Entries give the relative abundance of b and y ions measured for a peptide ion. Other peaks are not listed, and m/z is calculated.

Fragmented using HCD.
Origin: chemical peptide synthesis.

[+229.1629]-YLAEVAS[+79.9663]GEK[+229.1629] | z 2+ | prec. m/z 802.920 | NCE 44
(376.28, 49) "y1+"
(393.23, 100) "b1+"
(505.32, 10) "y2+"
(506.32, 54) "b2+"
(562.34, 8) "y3+"
(577.35, 41) "b3+"
(706.40, 48) "b4+"
(805.47, 12) "b5+"
(876.50, 3) "b6+"

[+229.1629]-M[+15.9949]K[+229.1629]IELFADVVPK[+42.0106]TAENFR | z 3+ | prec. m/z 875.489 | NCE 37
(175.12, 9) "y1+"
(322.19, 4) "y2+"
(367.74, 2) "b2++"
(424.28, 2) "b3++"
(436.23, 11) "y3+"
(488.80, 17) "b4++"
(502.76, 29) "y8++"
(545.34, 12) "b5++"
(552.30, 1) "y9++"
(565.27, 3) "y4+"
(618.87, 10) "b6++"
(636.31, 8) "y5+"
(654.39, 6) "b7++"
(711.91, 68) "b8++"
(737.36, 19) "y6+"
(761.44, 14) "b9++"
(810.98, 5) "b10++"
(907.46, 9) "y7+"
(976.59, 2) "b4+"
(1004.52, 100) "y8+"
(1103.58, 16) "y9+"
(1202.65, 18) "y10+"
(1317.68, 6) "y11+"
(1388.72, 4) "y12+"
(1422.81, 1) "b8+"
(1521.88, 1) "b9+"
(1535.79, 3) "y13+"

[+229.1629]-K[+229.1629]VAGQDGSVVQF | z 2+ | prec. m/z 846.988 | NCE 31
(166.09, 2) "y1+"
(294.14, 9) "y2+"
(393.21, 2) "y3+"
(529.32, 38) "b6++"
(557.83, 10) "b7++"
(587.43, 7) "b1+"
(601.35, 95) "b8++"
(650.88, 100) "b9++"
(700.42, 73) "b10++"
(757.53, 5) "b3+"
(764.45, 51) "b11++"
(814.56, 2) "b4+"
(942.61, 6) "b5+"
(1057.64, 13) "b6+"
(1114.66, 5) "b7+"
(1201.69, 20) "b8+"
(1300.76, 24) "b9+"
(1399.83, 19) "b10+"

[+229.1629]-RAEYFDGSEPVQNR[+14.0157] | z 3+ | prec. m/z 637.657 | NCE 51
(189.13, 83) "y1+"
(193.64, 43) "b1++"
(229.16, 9) "b2++"
(293.68, 100) "b3++"
(303.18, 17) "y2+"
(314.18, 3) "y5++"
(375.21, 16) "b4++"
(386.27, 29) "b1+"
(431.24, 39) "y3+"
(448.75, 12) "b5++"
(506.26, 61) "b6++"
(530.30, 33) "y4+"
(534.77, 19) "b7++"
(578.29, 7) "b8++"
(586.35, 27) "b3+"
(627.36, 45) "y5+"
(642.81, 2) "b9++"
(749.41, 9) "b4+"
(756.40, 4) "y6+"
(896.48, 5) "b5+"
(900.45, 4) "y8+"
(1011.51, 13) "b6+"
(1015.48, 2) "y9+"
(1068.53, 5) "b7+"

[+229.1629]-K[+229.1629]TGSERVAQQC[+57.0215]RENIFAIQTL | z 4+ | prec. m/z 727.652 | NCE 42
(132.10, 72) "y1+"
(233.15, 79) "y2+"
(294.22, 8) "b1++"
(344.74, 2) "b2++"
(361.21, 2) "y3+"
(373.23, 4) "b6+++"
(416.77, 3) "b4++"
(472.62, 2) "b9+++"
(481.29, 9) "b5++"
(515.30, 4) "b10+++"
(559.34, 21) "b6++"
(568.65, 6) "b11+++"
(587.43, 10) "b1+"
(602.84, 22) "y10++"
(608.87, 2) "b7++"
(620.68, 12) "b12+++"
(644.39, 7) "b8++"
(649.68, 3) "y16+++"
(663.69, 14) "b13+++"
(701.71, 54) "b14+++"
(708.42, 6) "b9++"
(739.40, 33) "b15+++"
(772.45, 7) "b10++"
(788.43, 100) "b16+++"
(812.11, 71) "b17+++"
(849.80, 8) "b18+++"
(852.47, 3) "b11++"
(892.49, 4) "b19+++"
(961.57, 6) "b5+"
(974.02, 3) "y16++"
(1052.06, 3) "b14++"
(1082.05, 3) "y18++"
(1108.60, 2) "b15++"
(1182.14, 13) "b16++"
(1204.67, 8) "y10+"
(1217.65, 4) "b17++"

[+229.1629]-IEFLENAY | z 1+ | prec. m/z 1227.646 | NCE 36
(343.25, 31) "b1+"
(472.30, 100) "b2+"
(619.37, 72) "b3+"
(732.45, 32) "b4+"
(861.49, 31) "b5+"
(975.53, 17) "b6+"
(1046.57, 3) "b7+"

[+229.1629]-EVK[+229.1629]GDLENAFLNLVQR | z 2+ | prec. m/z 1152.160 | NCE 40
(175.12, 67) "y1+"
(303.18, 14) "y2+"
(359.21, 82) "b1+"
(402.25, 16) "y3+"
(458.28, 29) "b2+"
(515.33, 21) "y4+"
(629.37, 17) "y5+"
(672.38, 75) "b8++"
(707.90, 100) "b9++"
(742.46, 14) "y6+"
(781.43, 58) "b10++"
(815.54, 25) "b3+"
(837.98, 25) "b11++"
(895.00, 30) "b12++"
(923.52, 6) "y14++"
(951.54, 6) "b13++"
(960.56, 14) "y8+"
(973.06, 7) "y15++"
(987.59, 69) "b5+"
(1074.61, 42) "y9+"
(1100.67, 8) "b6+"
(1203.65, 12) "y10+"
(1229.71, 20) "b7+"
(1316.73, 78) "y11+"
(1343.76, 17) "b8+"
(1414.79, 15) "b9+"
(1431.76, 6) "y12+"
(1488.78, 15) "y13+"
(1561.86, 4) "b10+"
(1788.99, 6) "b12+"

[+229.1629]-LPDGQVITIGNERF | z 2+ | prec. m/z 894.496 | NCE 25
(322.19, 10) "y2+"
(343.25, 100) "b1+"
(555.33, 64) "b3+"
(612.36, 1) "b4+"
(622.29, 8) "y5+"
(723.37, 14) "y13++"
(735.38, 4) "y6+"
(740.41, 4) "b5+"
(811.96, 16) "b13++"
(836.43, 9) "y7+"
(839.48, 6) "b6+"
(949.51, 5) "y8+"
(952.57, 9) "b7+"
(1048.58, 2) "y9+"
(1053.61, 3) "b8+"
(1166.70, 5) "b9+"
(1233.66, 38) "y11+"
(1348.69, 2) "y12+"
(1445.74, 50) "y13+"
(1466.81, 2) "b12+"